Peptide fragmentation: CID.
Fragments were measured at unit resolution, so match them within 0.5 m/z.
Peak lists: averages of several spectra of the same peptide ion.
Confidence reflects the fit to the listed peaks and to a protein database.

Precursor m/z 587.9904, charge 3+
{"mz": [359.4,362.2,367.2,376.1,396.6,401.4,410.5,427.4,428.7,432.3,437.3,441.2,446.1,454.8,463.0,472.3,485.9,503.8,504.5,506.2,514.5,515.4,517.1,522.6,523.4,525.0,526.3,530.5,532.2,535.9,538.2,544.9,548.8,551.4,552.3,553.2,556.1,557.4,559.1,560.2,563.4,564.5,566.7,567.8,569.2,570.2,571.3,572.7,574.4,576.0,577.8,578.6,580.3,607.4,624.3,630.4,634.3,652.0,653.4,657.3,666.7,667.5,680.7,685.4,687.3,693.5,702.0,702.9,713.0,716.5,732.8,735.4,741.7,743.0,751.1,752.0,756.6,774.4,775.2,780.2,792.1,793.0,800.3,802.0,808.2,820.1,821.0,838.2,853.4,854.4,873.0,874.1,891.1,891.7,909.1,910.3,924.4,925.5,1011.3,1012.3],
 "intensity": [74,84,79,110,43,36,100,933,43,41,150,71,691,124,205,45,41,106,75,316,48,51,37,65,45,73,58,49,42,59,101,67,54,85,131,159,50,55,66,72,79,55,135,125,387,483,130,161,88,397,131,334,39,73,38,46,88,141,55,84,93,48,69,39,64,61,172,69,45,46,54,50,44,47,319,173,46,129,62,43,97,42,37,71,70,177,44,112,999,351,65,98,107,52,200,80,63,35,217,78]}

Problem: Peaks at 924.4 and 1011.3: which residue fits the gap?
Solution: Between the peaks lies a gap of 86.9, matching serine (S), for which the residue mass is 87.0.

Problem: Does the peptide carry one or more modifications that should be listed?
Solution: Yes. Modification(s): carbamidomethylation on C4.

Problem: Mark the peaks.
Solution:
657.3  y6
853.4  y8 +PV
427.4  y8^2+
924.4  y9 +A
463.0  y9^2+
1011.3  y10 +S
506.2  y10^2+
652.0  b5
751.1  b6 +V
838.2  b7 +S
909.1  b8 +A
503.8  b9^2+ +P
553.2  b10^2+ +V
666.7  b12^2+ +NI
702.0  b13^2+ +A
820.1  b7-H2O
446.1  b8-H2O^2+
752.0  b6 isotope
821.0  b7-H2O isotope
854.4  y8 isotope
925.5  y9 isotope
1012.3  y10 isotope

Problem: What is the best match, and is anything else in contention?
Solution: VYQC[Carbamidomethyl]TVSAPVNIAVIK [0.99]

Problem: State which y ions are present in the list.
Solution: y6, y8, y9 and y10.

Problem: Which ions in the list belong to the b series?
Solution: b5, b6, b7, b8, b9, b10, b12 and b13.